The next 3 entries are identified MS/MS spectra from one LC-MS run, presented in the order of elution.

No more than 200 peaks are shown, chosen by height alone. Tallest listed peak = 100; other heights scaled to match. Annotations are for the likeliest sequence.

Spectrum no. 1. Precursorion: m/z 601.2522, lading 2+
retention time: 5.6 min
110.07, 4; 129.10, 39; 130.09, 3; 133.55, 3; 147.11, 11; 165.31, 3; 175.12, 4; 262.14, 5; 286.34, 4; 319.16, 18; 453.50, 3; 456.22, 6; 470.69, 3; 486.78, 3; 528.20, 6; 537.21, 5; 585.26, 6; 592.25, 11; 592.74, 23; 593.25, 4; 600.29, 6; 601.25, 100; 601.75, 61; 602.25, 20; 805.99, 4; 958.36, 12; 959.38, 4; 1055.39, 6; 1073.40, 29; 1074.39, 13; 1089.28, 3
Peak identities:
* 110.07 = immonium H
* 129.10 = y_1-H2O
* 130.09 = y_1-NH3
* 147.11 = y_1
* 262.14 = y_2
* 319.16 = y_3
* 456.22 = y_4
* 470.69 = b_8²⁺
* 528.20 = b_9²⁺
* 537.21 = y_9²⁺
* 585.26 = y_5
* 592.25 = precursor-H2O²⁺
* 592.74 = precursor-NH3²⁺
* 593.25 = precursor-NH3²⁺ M+1
* 601.25 = precursor²⁺
* 601.75 = precursor²⁺ M+1
* 958.36 = y_8
* 959.38 = y_8 M+1
* 1055.39 = b_9
* 1073.40 = y_9
* 1074.39 = y_9 M+1
Peptide call: KDEEDEHGDK (prob. 99%)
Species: Homo sapiens; Order taken from the database: E3-D5

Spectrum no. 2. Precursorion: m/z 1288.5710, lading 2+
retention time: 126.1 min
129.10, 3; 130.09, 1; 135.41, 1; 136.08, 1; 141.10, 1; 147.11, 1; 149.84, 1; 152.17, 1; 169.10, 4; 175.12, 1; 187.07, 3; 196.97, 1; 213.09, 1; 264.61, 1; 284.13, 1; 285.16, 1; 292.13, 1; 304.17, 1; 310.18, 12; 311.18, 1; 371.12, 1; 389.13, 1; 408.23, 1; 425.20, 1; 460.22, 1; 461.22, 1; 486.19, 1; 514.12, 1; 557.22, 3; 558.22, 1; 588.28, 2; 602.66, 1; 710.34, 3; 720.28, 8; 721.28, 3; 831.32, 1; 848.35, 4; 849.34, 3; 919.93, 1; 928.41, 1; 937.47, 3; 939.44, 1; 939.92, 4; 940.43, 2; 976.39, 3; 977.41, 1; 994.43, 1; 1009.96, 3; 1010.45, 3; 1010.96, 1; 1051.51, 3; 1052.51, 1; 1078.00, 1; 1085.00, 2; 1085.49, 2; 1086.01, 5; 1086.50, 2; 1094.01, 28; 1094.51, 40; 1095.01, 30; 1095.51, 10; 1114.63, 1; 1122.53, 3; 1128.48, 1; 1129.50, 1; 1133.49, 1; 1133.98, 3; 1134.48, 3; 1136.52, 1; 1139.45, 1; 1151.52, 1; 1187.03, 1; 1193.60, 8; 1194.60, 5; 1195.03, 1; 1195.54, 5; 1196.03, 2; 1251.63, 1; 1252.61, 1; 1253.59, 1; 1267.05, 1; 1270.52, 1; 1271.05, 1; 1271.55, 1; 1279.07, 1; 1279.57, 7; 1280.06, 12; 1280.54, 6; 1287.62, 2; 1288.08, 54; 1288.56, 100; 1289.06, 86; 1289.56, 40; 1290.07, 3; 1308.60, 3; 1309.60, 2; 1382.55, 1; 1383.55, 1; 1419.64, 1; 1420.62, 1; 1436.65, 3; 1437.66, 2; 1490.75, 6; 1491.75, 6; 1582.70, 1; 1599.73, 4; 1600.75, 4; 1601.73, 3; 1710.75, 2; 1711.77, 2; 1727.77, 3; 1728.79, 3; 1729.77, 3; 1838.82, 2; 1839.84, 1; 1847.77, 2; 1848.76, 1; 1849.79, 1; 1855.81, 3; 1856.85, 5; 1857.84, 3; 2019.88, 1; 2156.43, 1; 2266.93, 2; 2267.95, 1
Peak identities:
* 129.10 = y_1-H2O
* 130.09 = y_1-NH3
* 136.08 = immonium Y
* 141.10 = internal PA-CO
* 147.11 = y_1
* 169.10 = internal PA
* 187.07 = b_2
* 213.09 = internal DP
* 284.13 = internal DPA
* 292.13 = internal YQ
* 310.18 = y_2
* 311.18 = y_2 M+1
* 371.12 = b_4-H2O
* 389.13 = b_4
* 425.20 = y_3
* 460.22 = internal PAYQ
* 461.22 = internal PAYQ M+1
* 486.19 = b_5
* 557.22 = b_6
* 558.22 = b_6 M+1
* 588.28 = internal PAYQQ
* 710.34 = y_5
* 720.28 = b_7
* 721.28 = b_7 M+1
* 831.32 = b_8-NH3
* 848.35 = b_8
* 919.93 = y_15-NH3²⁺
* 937.47 = y_7
* 976.39 = b_9
* 1009.96 = y_16²⁺
* 1010.45 = y_16²⁺ M+1
* 1010.96 = y_16²⁺ M+2
* 1051.51 = y_8
* 1052.51 = y_8 M+1
* 1085.00 = y_18-H2O²⁺
* 1085.49 = y_18-NH3²⁺
* 1094.01 = y_18²⁺
* 1094.51 = y_18²⁺ M+1
* 1095.01 = y_18²⁺ M+2
* 1095.51 = y_18²⁺ M+3
* 1122.53 = y_9
* 1133.49 = b_20²⁺
* 1139.45 = b_10
* 1151.52 = y_19²⁺
* 1193.60 = y_10
* 1194.60 = y_10 M+1
* 1195.03 = y_20²⁺
* 1279.07 = precursor-H2O²⁺
* 1279.57 = precursor-NH3²⁺
* 1308.60 = y_11
* 1309.60 = y_11 M+1
* 1382.55 = b_12
* 1383.55 = b_12 M+1
* 1419.64 = y_12-NH3
* 1436.65 = y_12
* 1437.66 = y_12 M+1
* 1582.70 = y_13-NH3
* 1599.73 = y_13
* 1710.75 = y_14-NH3
* 1711.77 = y_14-NH3 M+1
* 1727.77 = y_14
* 1838.82 = y_15-NH3
* 1847.77 = b_17-H2O
* 1848.76 = b_17-H2O M+1
Peptide call: GESDPAYQQYQDAANNLREDYK picked at isotope +1 (prob. 90%)
Species: Homo sapiens; Order taken from the database: G1-E2, N16-L17, R18-E19

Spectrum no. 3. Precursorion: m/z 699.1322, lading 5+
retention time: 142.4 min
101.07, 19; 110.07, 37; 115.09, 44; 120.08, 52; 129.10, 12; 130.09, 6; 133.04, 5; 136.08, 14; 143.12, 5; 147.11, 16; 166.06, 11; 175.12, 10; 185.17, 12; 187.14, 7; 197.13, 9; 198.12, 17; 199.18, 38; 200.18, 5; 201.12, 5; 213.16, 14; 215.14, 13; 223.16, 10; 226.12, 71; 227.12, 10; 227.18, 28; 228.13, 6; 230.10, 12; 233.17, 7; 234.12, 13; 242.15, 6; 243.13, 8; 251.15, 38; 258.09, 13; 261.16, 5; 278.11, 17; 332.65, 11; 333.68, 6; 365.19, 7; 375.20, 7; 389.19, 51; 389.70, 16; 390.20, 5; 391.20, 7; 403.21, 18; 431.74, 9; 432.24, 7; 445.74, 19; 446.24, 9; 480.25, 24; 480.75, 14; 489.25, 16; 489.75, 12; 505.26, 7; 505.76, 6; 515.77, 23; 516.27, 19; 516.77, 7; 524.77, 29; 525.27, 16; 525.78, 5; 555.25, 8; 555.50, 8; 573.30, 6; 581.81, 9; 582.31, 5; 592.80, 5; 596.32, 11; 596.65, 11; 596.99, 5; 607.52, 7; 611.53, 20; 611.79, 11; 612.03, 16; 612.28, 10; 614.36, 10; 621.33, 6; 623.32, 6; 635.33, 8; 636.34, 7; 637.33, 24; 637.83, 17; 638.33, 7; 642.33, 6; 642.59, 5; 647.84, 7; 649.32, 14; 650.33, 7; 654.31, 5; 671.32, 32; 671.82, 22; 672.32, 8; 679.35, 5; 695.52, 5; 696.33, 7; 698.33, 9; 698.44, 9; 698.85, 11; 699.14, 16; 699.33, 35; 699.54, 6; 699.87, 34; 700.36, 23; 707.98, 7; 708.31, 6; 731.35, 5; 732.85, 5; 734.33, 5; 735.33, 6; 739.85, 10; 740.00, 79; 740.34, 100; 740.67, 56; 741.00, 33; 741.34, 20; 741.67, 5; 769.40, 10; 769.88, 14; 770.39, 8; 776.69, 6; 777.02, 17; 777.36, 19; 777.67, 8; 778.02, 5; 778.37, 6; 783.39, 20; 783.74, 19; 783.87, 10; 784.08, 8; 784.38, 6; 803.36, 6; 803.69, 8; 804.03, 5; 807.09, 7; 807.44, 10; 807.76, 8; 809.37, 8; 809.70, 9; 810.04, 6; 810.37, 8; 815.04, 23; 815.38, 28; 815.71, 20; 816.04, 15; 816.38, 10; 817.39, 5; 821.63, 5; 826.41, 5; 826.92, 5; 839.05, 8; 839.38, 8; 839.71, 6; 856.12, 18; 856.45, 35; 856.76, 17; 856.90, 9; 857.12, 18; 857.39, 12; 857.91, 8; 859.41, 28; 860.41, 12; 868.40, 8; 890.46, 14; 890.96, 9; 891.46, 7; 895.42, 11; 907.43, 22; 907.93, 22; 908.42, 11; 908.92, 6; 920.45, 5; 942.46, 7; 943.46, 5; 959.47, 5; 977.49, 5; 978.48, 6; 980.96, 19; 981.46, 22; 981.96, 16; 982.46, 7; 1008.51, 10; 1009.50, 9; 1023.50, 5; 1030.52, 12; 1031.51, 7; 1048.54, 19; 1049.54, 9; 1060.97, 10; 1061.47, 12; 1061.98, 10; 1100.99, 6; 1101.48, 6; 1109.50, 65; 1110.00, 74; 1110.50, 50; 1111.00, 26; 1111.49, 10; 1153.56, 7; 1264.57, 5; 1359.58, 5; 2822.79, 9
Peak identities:
* 101.07 = immonium Q
* 110.07 = immonium H
* 120.08 = immonium F
* 133.04 = immonium C(cam)
* 175.12 = y_1
* 198.12 = internal PQ-CO
* 201.12 = internal LS
* 223.16 = a_2
* 226.12 = internal PQ
* 227.12 = internal PQ M+1
* 230.10 = internal PC(+57.02)-CO
* 242.15 = internal QL
* 251.15 = b_2
* 258.09 = internal PC(+57.02)
* 365.19 = b_3
* 389.19 = b_6²⁺
* 389.70 = b_6²⁺ M+1
* 390.20 = b_6²⁺ M+2
* 403.21 = y_3
* 445.74 = b_7²⁺
* 446.24 = b_7²⁺ M+1
* 480.25 = b_8-H2O²⁺
* 480.75 = b_8-H2O²⁺ M+1
* 489.25 = b_8²⁺
* 515.77 = b_9-H2O²⁺
* 516.27 = b_9-H2O²⁺ M+1
* 516.77 = b_9-H2O²⁺ M+2
* 524.77 = b_9²⁺
* 525.27 = b_9²⁺ M+1
* 525.78 = b_9²⁺ M+2
* 573.30 = b_10²⁺
* 621.33 = a_5
* 637.33 = b_11²⁺
* 637.83 = b_11²⁺ M+1
* 638.33 = b_11²⁺ M+2
* 649.32 = b_5
* 650.33 = b_5 M+1
* 654.31 = y_16³⁺
* 671.32 = y_11²⁺
* 671.82 = y_11²⁺ M+1
* 672.32 = y_11²⁺ M+2
* 695.52 = precursor-NH3⁵⁺
* 739.85 = y_12²⁺
* 740.00 = y_18³⁺
* 740.34 = y_18³⁺ M+1
* 740.67 = y_18³⁺ M+2
* 741.00 = y_18³⁺ M+3
* 815.04 = y_20³⁺
* 815.38 = y_20³⁺ M+1
* 815.71 = y_20³⁺ M+2
* 816.04 = y_20³⁺ M+3
* 856.90 = y_14²⁺
* 859.41 = y_7
* 860.41 = y_7 M+1
* 890.46 = b_7
* 891.46 = b_7 M+1
* 907.43 = y_15²⁺
* 907.93 = y_15²⁺ M+1
* 908.42 = y_15²⁺ M+2
* 908.92 = y_15²⁺ M+3
* 977.49 = b_8
* 980.96 = y_16²⁺
* 981.46 = y_16²⁺ M+1
* 981.96 = y_16²⁺ M+2
* 982.46 = y_16²⁺ M+3
* 1030.52 = b_9-H2O
* 1031.51 = b_9-NH3
* 1048.54 = b_9
* 1049.54 = b_9 M+1
* 1060.97 = y_17²⁺
* 1061.47 = y_17²⁺ M+1
* 1061.98 = y_17²⁺ M+2
* 1100.99 = y_18-NH3²⁺
* 1109.50 = y_18²⁺
* 1110.00 = y_18²⁺ M+1
* 1110.50 = y_18²⁺ M+2
* 1111.00 = y_18²⁺ M+3
Peptide call: LHNFHQLSAPQPC(+57.02)FTFSHPNRDPMIDNNR picked at isotope +1 (prob. 85%); else LHNFHQLSAPQ(+0.98)PC(+57.02)FTFSHPNRDPMIDNNR (prob. 5%)
Deamidation and a 13C precursor both add about 1 Da.
Species: Homo sapiens; Order taken from the database: L1-H2, F4-H5, F16-S17, P19-D22, P23-D26

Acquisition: Sample source (organism): Homo sapiens. The sample: material: cell line; strain: TOV112D. Protein digestion was performed with trypsin. Peptides were fragmented with HCD.